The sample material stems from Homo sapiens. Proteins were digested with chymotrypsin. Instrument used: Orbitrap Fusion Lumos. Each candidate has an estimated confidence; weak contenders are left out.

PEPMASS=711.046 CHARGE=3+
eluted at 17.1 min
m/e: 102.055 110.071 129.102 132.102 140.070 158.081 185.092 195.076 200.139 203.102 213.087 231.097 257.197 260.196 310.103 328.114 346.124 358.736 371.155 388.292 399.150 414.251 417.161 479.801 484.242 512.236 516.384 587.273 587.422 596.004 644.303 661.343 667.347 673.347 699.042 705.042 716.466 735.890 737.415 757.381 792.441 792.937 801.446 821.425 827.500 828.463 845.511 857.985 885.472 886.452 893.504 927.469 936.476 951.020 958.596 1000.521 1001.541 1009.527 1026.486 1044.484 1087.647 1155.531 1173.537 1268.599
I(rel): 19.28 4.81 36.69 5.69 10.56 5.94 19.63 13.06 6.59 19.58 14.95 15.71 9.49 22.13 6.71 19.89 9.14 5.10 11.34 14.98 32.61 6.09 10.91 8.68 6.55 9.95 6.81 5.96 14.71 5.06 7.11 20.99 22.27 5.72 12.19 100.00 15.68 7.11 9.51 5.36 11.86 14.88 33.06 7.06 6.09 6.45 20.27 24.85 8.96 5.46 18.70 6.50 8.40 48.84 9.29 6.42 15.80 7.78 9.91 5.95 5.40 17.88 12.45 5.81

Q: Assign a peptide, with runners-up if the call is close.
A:
  ETDAIQRTEELEEAKKKL [secure, 99%]

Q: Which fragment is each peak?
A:
a1 102.055
y1 132.102
int AK 200.139
a2 203.102
b2-H2O 213.087
b2 231.097
int KK 257.197
y2 260.196
b3-H2O 328.114
b3 346.124
y6²⁺ 358.736
y3 388.292
b4-H2O 399.150
y7-H2O²⁺ 414.251
b4 417.161
y8²⁺ 479.801
b5-H2O 512.236
y4 516.384
b10²⁺ 587.273
y5 587.422
y15³⁺ 596.004
p-H2O³⁺ 705.042
y6 716.466
y12²⁺ 737.415
y13-H2O²⁺ 792.441
y13-NH3²⁺ 792.937
y13²⁺ 801.446
y7-H2O 827.500
y7 845.511
y14²⁺ 857.985
y15²⁺ 893.504
b16-H2O²⁺ 927.469
b16²⁺ 936.476
y16²⁺ 951.020
y8 958.596
b17²⁺ 1000.521
y17²⁺ 1001.541
b9-H2O 1026.486
b9 1044.484
y9 1087.647
b10-H2O 1155.531
b10 1173.537
b11-H2O 1268.599